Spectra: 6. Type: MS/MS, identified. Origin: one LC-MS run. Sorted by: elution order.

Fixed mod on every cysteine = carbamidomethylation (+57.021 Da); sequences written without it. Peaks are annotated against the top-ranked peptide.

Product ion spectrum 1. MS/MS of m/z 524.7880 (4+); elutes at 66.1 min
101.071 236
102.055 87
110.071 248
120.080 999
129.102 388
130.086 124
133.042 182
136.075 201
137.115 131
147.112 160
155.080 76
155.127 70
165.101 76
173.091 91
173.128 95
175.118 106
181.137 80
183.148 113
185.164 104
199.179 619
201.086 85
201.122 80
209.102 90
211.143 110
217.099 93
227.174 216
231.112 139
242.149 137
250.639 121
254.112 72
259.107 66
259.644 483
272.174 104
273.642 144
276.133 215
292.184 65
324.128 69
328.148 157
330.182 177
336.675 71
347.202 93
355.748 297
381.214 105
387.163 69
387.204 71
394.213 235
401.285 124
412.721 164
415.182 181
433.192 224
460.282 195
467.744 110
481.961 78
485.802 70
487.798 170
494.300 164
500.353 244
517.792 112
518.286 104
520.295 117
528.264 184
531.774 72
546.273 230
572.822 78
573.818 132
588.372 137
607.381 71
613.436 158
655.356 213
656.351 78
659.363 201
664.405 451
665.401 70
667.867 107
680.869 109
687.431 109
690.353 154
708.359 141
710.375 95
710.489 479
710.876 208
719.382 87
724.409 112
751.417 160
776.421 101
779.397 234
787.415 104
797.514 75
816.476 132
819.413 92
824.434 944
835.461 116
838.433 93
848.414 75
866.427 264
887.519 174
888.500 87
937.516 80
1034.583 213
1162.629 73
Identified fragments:
| m/z | ion |
|---|---|
| 101.071 | imm Q |
| 102.055 | imm E |
| 110.071 | imm H |
| 120.080 | imm F |
| 129.102 | y1-18 |
| 130.086 | y1-17 |
| 147.112 | y1 |
| 209.102 | b2 |
| 217.099 | b4^2 |
| 273.642 | b5^2 |
| 328.148 | b3-18 |
| 330.182 | b6^2 |
| 394.213 | b7^2 |
| 415.182 | b4-18 |
| 433.192 | b4 |
| 467.744 | b8^2 |
| 517.792 | y9^2 |
| 528.264 | b5-18 |
| 531.774 | b9^2 |
| 546.273 | b5 |
| 572.822 | y10-18^2 |
| 588.372 | y5 |
| 655.356 | y11^2 |
| 659.363 | b6 |
| 687.431 | y6 |
| 710.375 | y12-18^2 |
| 710.876 | y12-17^2 |
| 719.382 | y12^2 |
| 787.415 | b7 |
| 816.476 | y7 |
| 887.519 | y8 |
| 1034.583 | y9 |
| 1162.629 | y10 |
Best candidate: HAHSILQFQFAEVKEALK
Est. probability: 99%
PTMs: none
Molecular formula: C97H150N26O26
Calculated mass: 2095.1215 Da
Species: Homo sapiens
Stretches of unproven order: H1-A2, H3-S4, K14-L17

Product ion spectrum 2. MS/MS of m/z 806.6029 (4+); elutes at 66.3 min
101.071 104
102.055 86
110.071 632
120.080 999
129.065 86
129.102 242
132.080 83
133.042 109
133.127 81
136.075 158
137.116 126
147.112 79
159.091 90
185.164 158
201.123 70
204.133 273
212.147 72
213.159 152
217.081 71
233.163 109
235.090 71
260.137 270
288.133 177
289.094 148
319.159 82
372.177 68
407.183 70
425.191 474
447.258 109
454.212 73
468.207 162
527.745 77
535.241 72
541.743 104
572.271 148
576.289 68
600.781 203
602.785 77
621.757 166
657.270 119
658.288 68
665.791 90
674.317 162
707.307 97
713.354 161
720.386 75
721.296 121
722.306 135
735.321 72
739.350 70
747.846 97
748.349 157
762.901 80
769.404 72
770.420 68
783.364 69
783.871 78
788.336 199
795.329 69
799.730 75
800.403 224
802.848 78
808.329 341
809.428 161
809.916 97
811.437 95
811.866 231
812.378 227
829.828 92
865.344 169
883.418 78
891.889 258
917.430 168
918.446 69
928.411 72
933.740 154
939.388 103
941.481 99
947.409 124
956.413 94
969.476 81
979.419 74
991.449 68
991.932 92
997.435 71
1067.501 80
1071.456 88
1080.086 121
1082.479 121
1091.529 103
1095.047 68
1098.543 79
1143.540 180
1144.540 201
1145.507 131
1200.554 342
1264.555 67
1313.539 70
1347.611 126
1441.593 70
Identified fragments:
| m/z | ion |
|---|---|
| 101.071 | imm Q |
| 102.055 | imm E |
| 110.071 | imm H |
| 120.080 | imm F |
| 129.065 | internal GA |
| 129.102 | y1-18 |
| 133.042 | imm C(cam) |
| 147.112 | y1 |
| 159.091 | imm W |
| 204.133 | y2 |
| 260.137 | a2 |
| 288.133 | b2 |
| 289.094 | internal QC |
| 319.159 | y3 |
| 407.183 | b3-18 |
| 425.191 | b3 |
| 447.258 | y4 |
| 468.207 | b7^2 |
| 541.743 | b8^2 |
| 572.271 | y10^2 |
| 576.289 | y5 |
| 600.781 | y11^2 |
| 621.757 | b9^2 |
| 657.270 | b10^2 |
| 665.791 | y12-17^2 |
| 674.317 | y12^2 |
| 713.354 | y6 |
| 721.296 | b11^2 |
| 739.350 | y13-17^2 |
| 747.846 | y13^2 |
| 748.349 | y13^2 M+1 |
| 783.364 | y14^2 |
| 783.871 | y14^2 M+1 |
| 788.336 | b6 |
| 811.866 | y15^2 |
| 829.828 | b13^2 |
| 865.344 | b14^2 |
| 891.889 | y16^2 |
| 917.430 | y8 |
| 933.740 | y24^3 |
| 947.409 | y17-17^2 |
| 979.419 | y25^3 |
| 991.449 | y18^2 |
| 1071.456 | y19^2 |
| 1082.479 | b8 |
| 1143.540 | y10 |
| 1144.540 | y10 M+1 |
| 1200.554 | y11 |
| 1313.539 | b10 |
| 1347.611 | y12 |
| 1441.593 | b11 |
Best candidate: TWHPEHFFCAQCGAFFGPEGFHEKDGK
Est. probability: 99%
PTMs: only the fixed ones
Molecular formula: C148H195N39O40S2
Calculated mass: 3222.3865 Da
Species: Homo sapiens
Stretches of unproven order: T1-W2, P4-H6, P18-E19, G20-F21

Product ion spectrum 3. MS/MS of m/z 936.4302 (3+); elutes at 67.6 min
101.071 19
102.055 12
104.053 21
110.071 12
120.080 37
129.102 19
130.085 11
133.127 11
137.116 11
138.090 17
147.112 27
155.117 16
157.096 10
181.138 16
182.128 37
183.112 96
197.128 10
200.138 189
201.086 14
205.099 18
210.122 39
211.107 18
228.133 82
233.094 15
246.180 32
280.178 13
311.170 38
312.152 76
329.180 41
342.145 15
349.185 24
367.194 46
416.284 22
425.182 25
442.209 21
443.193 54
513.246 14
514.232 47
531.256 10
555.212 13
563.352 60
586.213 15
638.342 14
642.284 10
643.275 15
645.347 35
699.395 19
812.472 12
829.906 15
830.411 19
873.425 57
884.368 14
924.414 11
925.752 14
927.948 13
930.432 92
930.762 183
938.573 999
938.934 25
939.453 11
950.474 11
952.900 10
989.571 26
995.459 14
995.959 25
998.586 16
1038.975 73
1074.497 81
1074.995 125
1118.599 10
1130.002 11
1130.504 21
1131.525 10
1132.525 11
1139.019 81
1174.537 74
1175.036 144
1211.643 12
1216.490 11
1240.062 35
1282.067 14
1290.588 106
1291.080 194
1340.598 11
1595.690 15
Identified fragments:
| m/z | ion |
|---|---|
| 101.071 | a1 |
| 102.055 | imm E |
| 104.053 | imm M |
| 120.080 | imm F |
| 129.102 | y1-18 |
| 130.085 | y1-17 |
| 147.112 | y1 |
| 200.138 | a2 |
| 201.086 | internal AE |
| 205.099 | internal TM-28 |
| 210.122 | b2-18 |
| 211.107 | b2-17 |
| 228.133 | b2 |
| 233.094 | internal TM |
| 246.180 | y2 |
| 311.170 | b3-18 |
| 312.152 | b3-17 |
| 329.180 | b3 |
| 416.284 | y4 |
| 442.209 | b4-18 |
| 443.193 | b4-17 |
| 513.246 | b5-18 |
| 514.232 | b5-17 |
| 531.256 | b5 |
| 563.352 | y5 |
| 642.284 | b6-18 |
| 643.275 | b6-17 |
| 829.906 | y15^2 |
| 830.411 | y15^2 M+1 |
| 873.425 | y16^2 |
| 930.432 | parent-18^3 |
| 930.762 | parent-18^3 M+1 |
| 995.459 | y18^2 |
| 995.959 | y18^2 M+1 |
| 1038.975 | y19^2 |
| 1074.497 | y20^2 |
| 1074.995 | y20^2 M+1 |
| 1130.002 | y21-18^2 |
| 1130.504 | y21-17^2 |
| 1132.525 | y10-18 |
| 1139.019 | y21^2 |
| 1174.537 | y22^2 |
| 1175.036 | y22^2 M+1 |
| 1216.490 | b23-17^2 |
| 1240.062 | y23^2 |
| 1282.067 | y24-17^2 |
Best candidate: QVTMAEASEDSPRPSAPDMEDFGLVK
Est. probability: 99%
PTMs: none
Molecular formula: C118H187N31O44S2
Calculated mass: 2806.2790 Da
Species: Homo sapiens
Stretches of unproven order: Q1-V2, E9-D10, P12-D21, G23-L24

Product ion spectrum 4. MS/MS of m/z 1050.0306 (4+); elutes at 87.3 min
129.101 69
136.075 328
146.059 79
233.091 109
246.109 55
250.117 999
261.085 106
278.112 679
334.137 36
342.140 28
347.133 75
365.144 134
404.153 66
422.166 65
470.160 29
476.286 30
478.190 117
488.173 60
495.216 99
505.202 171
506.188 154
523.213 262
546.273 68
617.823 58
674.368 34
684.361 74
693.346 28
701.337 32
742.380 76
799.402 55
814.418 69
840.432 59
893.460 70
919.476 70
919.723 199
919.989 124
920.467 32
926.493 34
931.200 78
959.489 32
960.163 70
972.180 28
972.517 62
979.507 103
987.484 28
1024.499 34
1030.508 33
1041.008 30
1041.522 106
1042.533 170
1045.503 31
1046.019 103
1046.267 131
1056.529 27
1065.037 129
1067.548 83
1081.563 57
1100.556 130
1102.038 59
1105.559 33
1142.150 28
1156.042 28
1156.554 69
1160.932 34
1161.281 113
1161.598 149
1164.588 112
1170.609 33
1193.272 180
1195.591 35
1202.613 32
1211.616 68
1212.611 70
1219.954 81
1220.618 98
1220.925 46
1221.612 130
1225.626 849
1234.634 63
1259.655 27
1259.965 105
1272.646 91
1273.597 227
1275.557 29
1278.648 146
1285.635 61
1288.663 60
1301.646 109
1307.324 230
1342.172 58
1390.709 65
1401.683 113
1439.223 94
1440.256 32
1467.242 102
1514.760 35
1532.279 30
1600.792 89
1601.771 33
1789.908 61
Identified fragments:
| m/z | ion |
|---|---|
| 136.075 | imm Y |
| 246.109 | internal SGT |
| 250.117 | a2 |
| 261.085 | b2-17 |
| 278.112 | b2 |
| 347.133 | b3-18 |
| 365.144 | b3 |
| 404.153 | b4-18 |
| 422.166 | b4 |
| 476.286 | internal PPPAL |
| 495.216 | a5 |
| 505.202 | b5-18 |
| 506.188 | b5-17 |
| 523.213 | b5 |
| 546.273 | y4 |
| 693.346 | y5 |
| 701.337 | b14-17^2 |
| 814.418 | y22^3 |
| 893.460 | y7 |
| 919.476 | y16-18^2 |
| 919.989 | y16-17^2 |
| 959.489 | y26^3 |
| 1030.508 | y8 |
| 1056.529 | b31^3 |
| 1065.037 | y19^2 |
| 1100.556 | y20^2 |
| 1160.932 | y32^3 |
| 1164.588 | y21^2 |
| 1193.272 | y33^3 |
| 1212.611 | b24-17^2 |
| 1225.626 | y34^3 |
| 1273.597 | y11 |
| 1285.635 | b25^2 |
| 1307.324 | y37^3 |
| 1342.172 | b26^2 |
| 1401.683 | y12 |
| 1467.242 | y27^2 |
| 1514.760 | y13 |
Best candidate: NYSGTPPPALHEGPPLQLQAGDTVELLKGDAHSLFWQGR
Est. probability: 99%
PTMs: none
Molecular formula: C189H286N52O57
Calculated mass: 4196.1079 Da
Species: Homo sapiens
Stretches of unproven order: N1-Y2, P8-E12, P14-Q17, G21-E25, G29-A31, S33-L34, W36-R39

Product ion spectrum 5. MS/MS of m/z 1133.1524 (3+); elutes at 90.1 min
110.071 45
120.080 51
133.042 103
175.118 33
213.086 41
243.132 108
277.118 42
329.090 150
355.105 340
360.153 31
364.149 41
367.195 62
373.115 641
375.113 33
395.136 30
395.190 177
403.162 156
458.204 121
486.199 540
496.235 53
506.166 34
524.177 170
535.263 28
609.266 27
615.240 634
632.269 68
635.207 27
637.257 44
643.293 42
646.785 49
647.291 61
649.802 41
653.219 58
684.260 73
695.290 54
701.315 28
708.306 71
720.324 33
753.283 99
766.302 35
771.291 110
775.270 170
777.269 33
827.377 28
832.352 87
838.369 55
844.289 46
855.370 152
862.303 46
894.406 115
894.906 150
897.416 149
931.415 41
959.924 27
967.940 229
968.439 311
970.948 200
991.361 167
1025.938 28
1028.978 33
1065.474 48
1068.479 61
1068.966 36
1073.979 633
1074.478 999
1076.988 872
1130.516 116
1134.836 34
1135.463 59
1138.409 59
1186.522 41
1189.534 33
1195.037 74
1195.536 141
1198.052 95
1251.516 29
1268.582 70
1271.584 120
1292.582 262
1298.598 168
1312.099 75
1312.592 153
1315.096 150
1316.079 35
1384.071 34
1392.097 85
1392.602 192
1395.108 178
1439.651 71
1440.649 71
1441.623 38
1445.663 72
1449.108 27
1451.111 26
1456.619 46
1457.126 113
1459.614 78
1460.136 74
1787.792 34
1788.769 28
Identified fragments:
| m/z | ion |
|---|---|
| 110.071 | imm H |
| 120.080 | imm F |
| 133.042 | imm C(cam) |
| 175.118 | y1 |
| 213.086 | b2 |
| 243.132 | internal LE |
| 277.118 | internal FE |
| 355.105 | b3-18 |
| 360.153 | internal PDF |
| 364.149 | internal SFE |
| 373.115 | b3 |
| 395.136 | internal CSF |
| 403.162 | internal CLE |
| 458.204 | a4 |
| 486.199 | b4 |
| 524.177 | internal ECSF |
| 535.263 | y4 |
| 615.240 | b5 |
| 646.785 | y10^2 |
| 647.291 | y10^2 M+1 |
| 695.290 | y5 |
| 708.306 | internal PDFPNH |
| 720.324 | y11^2 |
| 775.270 | b6 |
| 832.352 | y6 |
| 844.289 | b7-18 |
| 862.303 | b7 |
| 894.406 | y14^2 |
| 894.906 | y14^2 M+1 |
| 931.415 | y7 |
| 967.940 | y15^2 |
| 968.439 | y15^2 M+1 |
| 991.361 | b8-18 |
| 1065.474 | y17-17^2 |
| 1073.979 | y17^2 |
| 1074.478 | y17^2 M+1 |
| 1130.516 | y18^2 |
| 1138.409 | b9 |
| 1186.522 | y19-17^2 |
| 1195.037 | y19^2 |
| 1195.536 | y9 |
| 1268.582 | y20^2 |
| 1292.582 | y10 |
| 1312.099 | y21^2 |
| 1312.592 | y21^2 M+1 |
| 1392.097 | y22^2 |
| 1392.602 | y22^2 M+1 |
| 1439.651 | y11 |
| 1440.649 | y11 M+1 |
| 1456.619 | y23^2 |
| 1457.126 | y23^2 M+1 |
| 1787.792 | y14 |
Best candidate: [-17.0265]-QTCLECSFEIPDFPNHFPTYVHCSLCR
Est. probability: 99%
PTMs: cyclisation to pyroglutamate on the N-terminus
Molecular formula: C149H213N39O45S4
Calculated mass: 3396.4461 Da
Species: Homo sapiens
Stretches of unproven order: Q1-T2, P11-D12, P14-H16, T19-Y20, S24-C26

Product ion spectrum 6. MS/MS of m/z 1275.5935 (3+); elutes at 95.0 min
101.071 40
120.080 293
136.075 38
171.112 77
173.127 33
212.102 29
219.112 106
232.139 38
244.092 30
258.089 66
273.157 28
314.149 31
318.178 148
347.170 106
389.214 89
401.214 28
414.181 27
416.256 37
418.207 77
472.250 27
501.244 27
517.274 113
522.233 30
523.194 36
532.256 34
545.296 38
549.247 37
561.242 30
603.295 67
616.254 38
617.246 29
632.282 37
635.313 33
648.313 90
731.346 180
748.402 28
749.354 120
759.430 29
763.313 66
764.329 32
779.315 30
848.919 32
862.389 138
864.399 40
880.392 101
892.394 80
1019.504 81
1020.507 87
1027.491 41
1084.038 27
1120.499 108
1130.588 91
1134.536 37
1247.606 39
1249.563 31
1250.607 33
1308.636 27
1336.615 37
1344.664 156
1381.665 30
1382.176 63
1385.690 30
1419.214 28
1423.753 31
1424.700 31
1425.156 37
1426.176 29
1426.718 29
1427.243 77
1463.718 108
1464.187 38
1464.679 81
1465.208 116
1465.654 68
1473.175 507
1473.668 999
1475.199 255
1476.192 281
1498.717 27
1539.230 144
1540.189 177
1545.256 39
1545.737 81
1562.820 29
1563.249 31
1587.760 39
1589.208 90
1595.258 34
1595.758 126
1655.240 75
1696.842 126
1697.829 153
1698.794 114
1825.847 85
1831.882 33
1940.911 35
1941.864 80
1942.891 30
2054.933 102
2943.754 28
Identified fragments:
| m/z | ion |
|---|---|
| 101.071 | imm Q |
| 120.080 | imm F |
| 136.075 | imm Y |
| 171.112 | b2 |
| 232.139 | y2 |
| 273.157 | y5^2 |
| 318.178 | b3 |
| 347.170 | internal FAQ |
| 389.214 | b4 |
| 416.256 | y4 |
| 418.207 | internal AFAQ |
| 501.244 | y9-18^2 |
| 517.274 | b5 |
| 522.233 | internal PNFY |
| 545.296 | y5 |
| 616.254 | internal PCPNF |
| 635.313 | internal PNFYI |
| 648.313 | b6 |
| 731.346 | b7-18 |
| 748.402 | internal PNFYIL |
| 749.354 | b7 |
| 759.430 | y7 |
| 779.315 | internal PCPNFY |
| 848.919 | y15^2 |
| 862.389 | b8-18 |
| 880.392 | b8 |
| 1019.504 | y9 |
| 1020.507 | y9 M+1 |
| 1027.491 | y18^2 |
| 1084.038 | y19^2 |
| 1134.536 | y10 |
| 1247.606 | y11 |
| 1344.664 | y23^2 |
| 1464.187 | y25-18^2 |
| 1464.679 | y25-17^2 |
| 1473.175 | y25^2 |
| 1473.668 | y25^2 M+1 |
| 1498.717 | y13 |
| 1589.208 | y27^2 |
| 1696.842 | y15 |
| 1825.847 | y16 |
| 1940.911 | y17 |
Best candidate: VAFAQMTMPCPNFYILDEPTNHLDMETIEALGR
Est. probability: 99%
PTMs: only the fixed ones
Molecular formula: C168H258N42O52S4
Calculated mass: 3823.7718 Da
Species: Homo sapiens
Stretches of unproven order: V1-A2, P9-C10, P11-Y14, P19-T20, N21-H22, M25-E26, T27-I28, A30-L31, G32-R33

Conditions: Organism of origin: Homo sapiens. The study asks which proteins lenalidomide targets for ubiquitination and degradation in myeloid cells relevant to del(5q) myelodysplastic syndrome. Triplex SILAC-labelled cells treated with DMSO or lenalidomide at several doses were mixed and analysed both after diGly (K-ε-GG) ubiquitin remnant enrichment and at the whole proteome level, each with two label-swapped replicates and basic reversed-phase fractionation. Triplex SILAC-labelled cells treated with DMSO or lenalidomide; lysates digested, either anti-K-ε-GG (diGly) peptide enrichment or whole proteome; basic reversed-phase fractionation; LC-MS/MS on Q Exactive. The sample: extract: whole proteome; method: triplex SILAC (light/medium/heavy), basic reversed-phase fractionation, Q Exactive; silac mix: light lenalidomide 1 uM, medium lenalidomide 10 uM, heavy DMSO; fraction: 22. The digest was prepared with trypsin. Note that fragmentation was by HCD.